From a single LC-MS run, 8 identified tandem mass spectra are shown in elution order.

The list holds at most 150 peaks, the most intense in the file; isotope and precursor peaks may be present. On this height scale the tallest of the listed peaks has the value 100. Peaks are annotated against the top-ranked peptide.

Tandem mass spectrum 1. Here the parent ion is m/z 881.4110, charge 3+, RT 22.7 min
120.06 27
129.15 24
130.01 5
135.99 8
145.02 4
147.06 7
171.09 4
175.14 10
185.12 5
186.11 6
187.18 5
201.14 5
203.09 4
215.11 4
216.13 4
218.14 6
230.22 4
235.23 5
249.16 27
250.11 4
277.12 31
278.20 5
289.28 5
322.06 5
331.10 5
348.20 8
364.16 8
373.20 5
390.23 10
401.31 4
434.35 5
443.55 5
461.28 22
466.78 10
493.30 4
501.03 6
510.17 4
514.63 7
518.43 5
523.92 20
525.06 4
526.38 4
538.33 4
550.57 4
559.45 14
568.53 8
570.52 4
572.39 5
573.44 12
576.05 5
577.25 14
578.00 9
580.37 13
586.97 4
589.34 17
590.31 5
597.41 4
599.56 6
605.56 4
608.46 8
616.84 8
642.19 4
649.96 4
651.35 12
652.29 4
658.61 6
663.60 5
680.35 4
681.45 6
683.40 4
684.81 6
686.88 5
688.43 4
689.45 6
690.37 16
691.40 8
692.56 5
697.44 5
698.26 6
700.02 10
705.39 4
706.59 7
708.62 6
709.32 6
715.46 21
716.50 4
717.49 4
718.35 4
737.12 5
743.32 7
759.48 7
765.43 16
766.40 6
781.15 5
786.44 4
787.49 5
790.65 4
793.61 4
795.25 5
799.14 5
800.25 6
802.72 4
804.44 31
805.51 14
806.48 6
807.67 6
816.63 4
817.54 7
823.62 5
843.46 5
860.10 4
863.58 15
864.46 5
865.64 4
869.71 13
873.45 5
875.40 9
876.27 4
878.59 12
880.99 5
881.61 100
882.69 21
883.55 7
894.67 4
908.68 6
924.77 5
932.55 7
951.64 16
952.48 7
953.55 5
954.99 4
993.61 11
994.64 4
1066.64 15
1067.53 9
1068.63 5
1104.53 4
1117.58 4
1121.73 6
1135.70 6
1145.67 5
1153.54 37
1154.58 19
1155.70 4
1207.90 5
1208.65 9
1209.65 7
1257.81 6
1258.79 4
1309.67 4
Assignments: 147.06 y1 +K, 218.14 y2 +A, 493.30 y5 +GSM, 580.37 y6 +S, 651.35 y7 +A, 765.43 y8 +N, 878.59 y9 +I, 993.61 y10 +D, 1121.73 y11 +Q, 1208.65 y12 +S, 1309.67 y13 +T, 799.14 y16 2+ +VST, 924.77 y18 2+ +HN, 1257.81 y24 2+, 230.22 b2 +KT, 680.35 b6, 932.55 b8 +DH, 523.92 b9 2+ +N, 1145.67 b10 +V, 573.44 b10 2+, 589.34 b16 3+, 129.15 y1-H2O, 1066.64 b20-H2O 2+, 616.84 b11 2+ or y18 3+, 120.06 Imm-F, 652.29 y7 M+1, 766.40 y8 M+1, 994.64 y10 M+1, 1209.65 y12 M+1
Candidate sequences:
1. KTFATMDHNVSTTSQDINASGSMAK (prob. 99%)
Calculated monoisotopic mass: 2641.2112 Da
Neutral mass: 2641.211 Da

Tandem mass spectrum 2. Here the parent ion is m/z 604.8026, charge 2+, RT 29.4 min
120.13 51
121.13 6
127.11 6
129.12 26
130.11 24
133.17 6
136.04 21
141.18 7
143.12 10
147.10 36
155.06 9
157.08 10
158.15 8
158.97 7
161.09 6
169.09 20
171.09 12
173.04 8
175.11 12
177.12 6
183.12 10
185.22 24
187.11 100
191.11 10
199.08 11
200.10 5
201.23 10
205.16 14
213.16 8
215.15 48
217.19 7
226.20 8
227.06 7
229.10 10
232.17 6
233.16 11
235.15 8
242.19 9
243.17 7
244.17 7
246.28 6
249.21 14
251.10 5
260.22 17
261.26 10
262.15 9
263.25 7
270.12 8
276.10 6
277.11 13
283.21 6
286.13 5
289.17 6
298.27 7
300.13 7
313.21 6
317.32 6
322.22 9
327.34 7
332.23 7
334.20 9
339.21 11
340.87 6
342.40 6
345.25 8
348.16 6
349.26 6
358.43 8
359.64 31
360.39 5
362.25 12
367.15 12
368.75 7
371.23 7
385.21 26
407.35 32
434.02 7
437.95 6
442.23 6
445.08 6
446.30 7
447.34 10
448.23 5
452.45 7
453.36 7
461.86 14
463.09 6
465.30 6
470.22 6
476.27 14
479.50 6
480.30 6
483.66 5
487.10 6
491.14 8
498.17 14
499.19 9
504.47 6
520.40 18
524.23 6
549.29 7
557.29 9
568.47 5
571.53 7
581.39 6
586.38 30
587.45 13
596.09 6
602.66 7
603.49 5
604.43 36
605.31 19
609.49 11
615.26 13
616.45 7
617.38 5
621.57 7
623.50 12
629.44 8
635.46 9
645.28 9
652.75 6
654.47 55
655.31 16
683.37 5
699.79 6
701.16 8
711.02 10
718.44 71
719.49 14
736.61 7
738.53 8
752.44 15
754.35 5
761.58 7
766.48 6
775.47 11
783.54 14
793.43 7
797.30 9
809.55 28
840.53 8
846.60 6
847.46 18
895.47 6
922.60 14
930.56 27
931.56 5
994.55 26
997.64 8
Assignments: 175.11 y1 +R, 718.44 y6, 359.64 y6 2+, 847.46 y7 +E, 994.55 y8 +F, 215.15 b2 +TL, 362.25 b3 +F, 645.28 b6 +EPG, 157.08 y1-H2O, 187.11 a2, 334.20 a3, 120.13 Imm-F, 719.49 y6 M+1
Candidate sequences:
1. TLFEPGEM(ox)IR (prob. 95%)
Calculated monoisotopic mass: 1207.5907 Da
Neutral mass: 1207.591 Da

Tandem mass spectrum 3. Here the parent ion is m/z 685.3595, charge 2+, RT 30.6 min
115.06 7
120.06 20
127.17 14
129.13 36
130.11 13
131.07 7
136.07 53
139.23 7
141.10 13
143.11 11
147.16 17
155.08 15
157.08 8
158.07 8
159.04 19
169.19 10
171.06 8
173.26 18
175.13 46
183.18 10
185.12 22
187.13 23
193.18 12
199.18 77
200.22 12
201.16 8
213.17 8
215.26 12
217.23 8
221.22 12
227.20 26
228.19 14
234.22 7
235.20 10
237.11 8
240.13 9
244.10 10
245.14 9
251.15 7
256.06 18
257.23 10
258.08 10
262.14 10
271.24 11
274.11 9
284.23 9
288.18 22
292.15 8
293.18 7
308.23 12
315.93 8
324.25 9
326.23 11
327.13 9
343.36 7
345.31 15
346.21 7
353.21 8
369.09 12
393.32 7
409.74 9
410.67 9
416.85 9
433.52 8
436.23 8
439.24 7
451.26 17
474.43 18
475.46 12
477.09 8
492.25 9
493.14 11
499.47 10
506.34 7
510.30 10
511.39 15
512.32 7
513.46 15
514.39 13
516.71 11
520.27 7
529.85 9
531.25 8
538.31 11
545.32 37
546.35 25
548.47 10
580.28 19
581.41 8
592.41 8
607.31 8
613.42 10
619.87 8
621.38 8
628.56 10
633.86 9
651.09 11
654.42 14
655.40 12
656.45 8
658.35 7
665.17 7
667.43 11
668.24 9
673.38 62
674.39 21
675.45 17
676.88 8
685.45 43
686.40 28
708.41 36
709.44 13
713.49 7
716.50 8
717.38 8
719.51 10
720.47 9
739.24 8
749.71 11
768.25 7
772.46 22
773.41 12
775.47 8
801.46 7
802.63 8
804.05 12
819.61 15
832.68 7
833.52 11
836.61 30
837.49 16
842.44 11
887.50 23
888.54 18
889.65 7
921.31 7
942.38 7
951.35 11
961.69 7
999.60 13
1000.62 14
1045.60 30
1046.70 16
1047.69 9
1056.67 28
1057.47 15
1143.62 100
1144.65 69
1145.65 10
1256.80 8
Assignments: 175.13 y1 +R, 288.18 y2 +L, 451.26 y3 +Y, 580.28 y4 +E, 708.41 y5 +Q, 836.61 y6 +Q, 999.60 y7 +Y, 1056.67 y8 +G, 1143.62 y9 +S, 1256.80 y10 +L, 227.20 b2 +LL, 157.08 y1-H2O, 158.07 y1-NH3, 271.24 y2-NH3, 619.87 y10-H2O 2+, 353.21 b4-H2O, 772.46 b7-H2O, 199.18 a2, 343.36 a4, 506.34 a5, 136.07 Imm-Y, 581.41 y4 M+1, 709.44 y5 M+1, 837.49 y6 M+1, 1057.47 y8 M+1, 1144.65 y9 M+1
Candidate sequences:
1. LLSGYQQEYLR (prob. 99%)
Calculated monoisotopic mass: 1368.7038 Da
Neutral mass: 1368.704 Da

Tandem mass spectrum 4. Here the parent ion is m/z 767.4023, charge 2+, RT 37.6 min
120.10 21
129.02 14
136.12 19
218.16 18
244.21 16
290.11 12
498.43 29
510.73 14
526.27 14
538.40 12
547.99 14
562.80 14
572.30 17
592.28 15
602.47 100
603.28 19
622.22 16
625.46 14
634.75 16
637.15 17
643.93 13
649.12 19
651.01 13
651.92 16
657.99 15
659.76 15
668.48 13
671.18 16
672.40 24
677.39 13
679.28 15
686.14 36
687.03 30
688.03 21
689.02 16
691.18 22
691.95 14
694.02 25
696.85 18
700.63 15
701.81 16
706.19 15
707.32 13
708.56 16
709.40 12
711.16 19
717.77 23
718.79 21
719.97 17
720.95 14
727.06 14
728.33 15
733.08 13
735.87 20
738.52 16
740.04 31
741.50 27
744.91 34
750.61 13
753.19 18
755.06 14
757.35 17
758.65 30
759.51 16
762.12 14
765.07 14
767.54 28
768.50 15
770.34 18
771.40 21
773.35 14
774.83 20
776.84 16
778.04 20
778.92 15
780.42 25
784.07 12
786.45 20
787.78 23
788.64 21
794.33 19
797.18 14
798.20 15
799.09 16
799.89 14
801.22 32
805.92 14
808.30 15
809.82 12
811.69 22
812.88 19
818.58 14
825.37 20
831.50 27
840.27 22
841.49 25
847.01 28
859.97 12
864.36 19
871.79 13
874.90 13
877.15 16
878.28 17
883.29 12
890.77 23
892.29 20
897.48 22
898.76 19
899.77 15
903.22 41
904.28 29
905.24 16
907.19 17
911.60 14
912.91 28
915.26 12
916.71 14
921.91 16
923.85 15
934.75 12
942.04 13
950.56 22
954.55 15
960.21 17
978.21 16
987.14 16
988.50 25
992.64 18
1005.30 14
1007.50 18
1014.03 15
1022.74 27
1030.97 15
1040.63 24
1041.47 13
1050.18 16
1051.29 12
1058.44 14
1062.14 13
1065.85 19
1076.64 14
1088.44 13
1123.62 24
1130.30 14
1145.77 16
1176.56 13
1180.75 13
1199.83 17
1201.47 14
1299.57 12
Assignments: 244.21 y2 +PK, 741.50 y7, 1040.63 y10 +TVV, 218.16 b2 +GC(cam), 758.65 parent-H2O 2+, 136.12 Imm-Y, 1041.47 y10 M+1
Candidate sequences:
1. GC(cam)YLTVVPAITDPK (prob. 90%)
Calculated monoisotopic mass: 1532.7909 Da
Neutral mass: 1532.790 Da

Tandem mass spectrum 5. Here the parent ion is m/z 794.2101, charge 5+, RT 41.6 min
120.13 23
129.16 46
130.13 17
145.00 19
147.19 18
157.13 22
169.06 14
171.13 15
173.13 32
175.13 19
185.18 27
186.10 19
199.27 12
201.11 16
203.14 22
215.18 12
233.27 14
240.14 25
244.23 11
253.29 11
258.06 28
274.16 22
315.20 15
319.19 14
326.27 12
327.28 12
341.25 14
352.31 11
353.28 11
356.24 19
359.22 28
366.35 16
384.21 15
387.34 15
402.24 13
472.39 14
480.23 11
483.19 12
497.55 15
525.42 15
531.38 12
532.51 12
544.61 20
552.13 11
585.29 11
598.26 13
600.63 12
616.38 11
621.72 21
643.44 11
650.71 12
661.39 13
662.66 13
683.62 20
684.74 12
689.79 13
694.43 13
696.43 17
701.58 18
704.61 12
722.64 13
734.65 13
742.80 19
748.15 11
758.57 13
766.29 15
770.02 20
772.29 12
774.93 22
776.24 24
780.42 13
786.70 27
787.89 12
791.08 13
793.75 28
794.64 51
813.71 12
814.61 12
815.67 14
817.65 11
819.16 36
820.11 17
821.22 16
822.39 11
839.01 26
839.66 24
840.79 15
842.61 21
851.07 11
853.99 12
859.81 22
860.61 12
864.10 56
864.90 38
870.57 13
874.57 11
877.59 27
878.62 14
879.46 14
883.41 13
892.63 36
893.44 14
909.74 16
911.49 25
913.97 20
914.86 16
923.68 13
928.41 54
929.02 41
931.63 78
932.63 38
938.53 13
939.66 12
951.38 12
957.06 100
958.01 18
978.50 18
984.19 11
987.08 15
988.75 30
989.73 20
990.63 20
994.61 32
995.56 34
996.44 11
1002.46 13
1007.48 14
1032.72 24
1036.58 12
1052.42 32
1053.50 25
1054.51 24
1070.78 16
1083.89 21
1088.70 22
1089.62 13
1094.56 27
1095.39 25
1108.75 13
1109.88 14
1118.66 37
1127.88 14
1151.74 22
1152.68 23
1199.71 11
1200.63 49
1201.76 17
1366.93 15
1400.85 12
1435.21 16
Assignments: 147.19 y1 +K, 661.39 y6, 776.24 y7 +D, 877.59 y8 +T, 1400.85 y12, 819.16 y14 2+ +HV, 931.63 y16 2+ +PQ, 995.56 y17 2+ +K, 1052.42 y18 2+ +I, 1108.75 y19 2+ +I, 957.06 y25 3+, 994.61 y26 3+ +I, 145.00 b2 +SG, 258.06 b3 +I, 315.20 b4 +G, 402.24 b5 +S, 616.38 b7 +IT, 129.16 y1-H2O, 240.14 b3-H2O, 384.21 b5-H2O, 878.62 y8 M+1
Candidate sequences:
1. SGIGSITAADIIHDGDVEIIKPQHVIC(cam)HLTDENASIK (prob. 99%)
Calculated monoisotopic mass: 3966.0157 Da
Neutral mass: 3966.014 Da

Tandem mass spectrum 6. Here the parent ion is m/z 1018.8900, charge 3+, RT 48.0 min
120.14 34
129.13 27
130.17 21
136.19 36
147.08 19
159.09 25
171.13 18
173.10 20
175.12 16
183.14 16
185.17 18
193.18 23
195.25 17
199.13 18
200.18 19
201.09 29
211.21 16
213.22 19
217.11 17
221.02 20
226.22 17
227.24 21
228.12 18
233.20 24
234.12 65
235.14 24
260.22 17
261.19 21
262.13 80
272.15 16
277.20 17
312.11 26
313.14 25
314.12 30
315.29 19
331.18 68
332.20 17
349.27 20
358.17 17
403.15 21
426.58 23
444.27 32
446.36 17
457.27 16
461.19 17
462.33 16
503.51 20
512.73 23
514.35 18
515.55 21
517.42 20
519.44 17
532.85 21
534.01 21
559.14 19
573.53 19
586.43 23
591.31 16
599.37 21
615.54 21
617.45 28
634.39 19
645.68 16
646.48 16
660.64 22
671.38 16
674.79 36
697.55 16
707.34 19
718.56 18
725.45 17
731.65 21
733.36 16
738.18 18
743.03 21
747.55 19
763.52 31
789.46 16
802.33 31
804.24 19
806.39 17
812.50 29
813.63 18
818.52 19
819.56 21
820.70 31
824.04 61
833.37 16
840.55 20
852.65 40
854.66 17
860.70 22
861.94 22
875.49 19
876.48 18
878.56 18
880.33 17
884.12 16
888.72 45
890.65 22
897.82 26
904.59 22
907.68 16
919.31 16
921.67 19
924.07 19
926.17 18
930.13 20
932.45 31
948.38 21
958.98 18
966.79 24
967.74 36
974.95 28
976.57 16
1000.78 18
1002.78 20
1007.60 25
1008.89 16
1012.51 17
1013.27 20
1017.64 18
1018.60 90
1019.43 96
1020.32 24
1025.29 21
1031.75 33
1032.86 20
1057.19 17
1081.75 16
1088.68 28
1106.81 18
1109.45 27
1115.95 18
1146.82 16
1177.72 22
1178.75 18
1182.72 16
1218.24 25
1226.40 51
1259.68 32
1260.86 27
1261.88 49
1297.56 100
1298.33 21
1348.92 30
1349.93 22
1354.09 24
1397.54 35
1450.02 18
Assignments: 147.08 y1 +K, 260.22 y2 +L, 852.65 y7, 967.74 y8 +D, 1348.92 y12, 820.70 y14 2+ +YQ, 1109.45 y20 2+, 1182.72 y21 2+ +F, 1226.40 y22 2+ +S, 1261.88 y23 2+ +A, 1297.56 y24 2+ +A, 1354.09 y25 2+ +I, 1397.54 y26 2+ +S, 262.13 b2 +NF, 349.27 b3 +S, 1259.68 b12, 129.13 y1-H2O, 331.18 b3-H2O, 444.27 b4-H2O, 234.12 a2, 120.14 Imm-F, 136.19 Imm-Y, 1260.86 b12 M+1, 1349.93 y12 M+1
Candidate sequences:
1. NFSIAASFGNIHGVYQPGNIDLRPIILK (prob. 99%)
Calculated monoisotopic mass: 3053.6451 Da
Neutral mass: 3053.648 Da

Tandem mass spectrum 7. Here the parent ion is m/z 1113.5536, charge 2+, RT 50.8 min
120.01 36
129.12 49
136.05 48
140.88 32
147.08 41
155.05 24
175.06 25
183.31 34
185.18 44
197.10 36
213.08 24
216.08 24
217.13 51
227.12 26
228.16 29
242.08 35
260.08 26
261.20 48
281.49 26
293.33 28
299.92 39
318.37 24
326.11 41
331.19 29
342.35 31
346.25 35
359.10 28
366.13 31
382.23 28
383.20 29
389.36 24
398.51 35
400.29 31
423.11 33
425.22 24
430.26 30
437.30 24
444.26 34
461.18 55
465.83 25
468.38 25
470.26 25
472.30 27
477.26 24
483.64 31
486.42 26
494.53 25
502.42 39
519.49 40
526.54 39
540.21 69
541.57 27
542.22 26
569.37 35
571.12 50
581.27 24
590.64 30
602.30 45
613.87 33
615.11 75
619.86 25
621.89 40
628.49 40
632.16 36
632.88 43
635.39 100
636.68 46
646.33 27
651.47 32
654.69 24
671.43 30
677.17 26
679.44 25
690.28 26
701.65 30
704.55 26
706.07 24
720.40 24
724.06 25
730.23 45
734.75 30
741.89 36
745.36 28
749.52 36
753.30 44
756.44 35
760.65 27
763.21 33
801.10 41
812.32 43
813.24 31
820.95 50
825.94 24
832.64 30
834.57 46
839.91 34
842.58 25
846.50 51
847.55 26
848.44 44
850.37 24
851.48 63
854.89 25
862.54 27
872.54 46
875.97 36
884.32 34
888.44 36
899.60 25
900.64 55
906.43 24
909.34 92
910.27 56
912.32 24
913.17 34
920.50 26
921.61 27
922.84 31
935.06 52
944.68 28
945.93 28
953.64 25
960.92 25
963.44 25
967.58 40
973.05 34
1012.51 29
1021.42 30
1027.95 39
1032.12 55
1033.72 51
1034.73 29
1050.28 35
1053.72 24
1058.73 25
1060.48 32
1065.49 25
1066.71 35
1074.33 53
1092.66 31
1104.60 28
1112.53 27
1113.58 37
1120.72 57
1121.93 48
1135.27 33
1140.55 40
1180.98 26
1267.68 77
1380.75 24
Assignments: 147.08 y1 +K, 635.39 y5, 1033.72 y9, 1120.72 y10 +S, 1267.68 y11 +F, 1380.75 y12 +L, 389.36 b4, 745.36 b7 +DQI, 846.50 b8 +T, 227.12 b2-H2O, 217.13 a2, 1104.60 parent-H2O 2+, 136.05 Imm-Y, 847.55 b8 M+1, 1034.73 y9 M+1
Candidate sequences:
1. MLSGDQITLFSPSDVPDLYK (prob. 99%)
Calculated monoisotopic mass: 2225.0926 Da
Neutral mass: 2225.093 Da

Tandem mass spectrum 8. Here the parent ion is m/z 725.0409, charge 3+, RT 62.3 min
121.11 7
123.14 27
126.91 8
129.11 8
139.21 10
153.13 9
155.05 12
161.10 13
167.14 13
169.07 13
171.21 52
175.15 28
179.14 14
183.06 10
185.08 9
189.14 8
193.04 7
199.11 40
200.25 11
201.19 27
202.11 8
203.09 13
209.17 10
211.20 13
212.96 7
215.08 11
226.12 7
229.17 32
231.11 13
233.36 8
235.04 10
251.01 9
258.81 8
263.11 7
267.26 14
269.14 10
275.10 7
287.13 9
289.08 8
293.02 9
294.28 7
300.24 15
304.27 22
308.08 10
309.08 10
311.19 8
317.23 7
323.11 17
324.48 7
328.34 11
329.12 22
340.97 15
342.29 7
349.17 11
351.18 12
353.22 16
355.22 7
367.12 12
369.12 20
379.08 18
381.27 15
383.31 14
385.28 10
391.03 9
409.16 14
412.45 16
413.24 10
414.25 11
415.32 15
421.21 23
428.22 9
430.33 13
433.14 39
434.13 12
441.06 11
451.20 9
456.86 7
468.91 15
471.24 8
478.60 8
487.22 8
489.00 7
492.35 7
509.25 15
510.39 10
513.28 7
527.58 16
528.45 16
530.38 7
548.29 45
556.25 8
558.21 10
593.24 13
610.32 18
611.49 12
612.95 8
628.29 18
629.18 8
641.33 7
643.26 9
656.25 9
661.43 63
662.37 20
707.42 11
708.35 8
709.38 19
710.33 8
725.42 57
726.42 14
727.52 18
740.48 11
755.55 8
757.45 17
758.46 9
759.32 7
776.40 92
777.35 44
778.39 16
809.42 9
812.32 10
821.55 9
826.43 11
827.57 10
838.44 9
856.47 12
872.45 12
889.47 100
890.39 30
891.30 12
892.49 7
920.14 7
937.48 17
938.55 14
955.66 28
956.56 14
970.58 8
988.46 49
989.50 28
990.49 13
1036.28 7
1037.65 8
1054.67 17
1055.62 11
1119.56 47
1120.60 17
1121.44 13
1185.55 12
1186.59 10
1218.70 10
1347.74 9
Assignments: 175.15 y1 +R, 304.27 y2 +E, 433.14 y3 +E, 548.29 y4 +D, 661.43 y5 +I, 776.40 y6 +D, 889.47 y7 +L, 988.46 y8 +V, 1119.56 y9 +M, 1218.70 y10 +V, 1347.74 y11 +E, 1037.65 y18 2+, 199.11 b2 +VV, 300.24 b3 +T, 513.28 b5 +VN, 628.29 b6 +D, 727.52 b7 +V, 826.43 b8 +V, 955.66 b9 +E, 1054.67 b10 +V, 1185.55 b11 +M, 530.38 y4-H2O, 381.27 b4-H2O, 709.38 b7-H2O, 171.21 a2, 937.48 y16 2+ or b9-H2O, 434.13 y3 M+1, 629.18 b6 M+1, 662.37 y5 M+1, 710.33 b7-H2O M+1, 777.35 y6 M+1, 890.39 y7 M+1, 956.56 b9 M+1, 989.50 y8 M+1, 1055.62 b10 M+1, 1120.60 y9 M+1, 1186.59 b11 M+1
Candidate sequences:
1. VVTVNDVVEVMVLDIDEER (prob. 99%)
Calculated monoisotopic mass: 2172.0984 Da
Neutral mass: 2172.101 Da

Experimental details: Biological source: Buchnera aphidicola str. APS (Acyrthosiphon pisum). Conditions of this sample: strain: APS (symbiont of Acyrthosiphon pisum); material: Buchnera cells isolated from pea aphids; host: Acyrthosiphon pisum line LSR1, 4th instar. Protease for the digest: trypsin. Acquisition was done on Orbitrap Fusion. Fragments were measured at unit resolution, so match them within 0.5 m/z.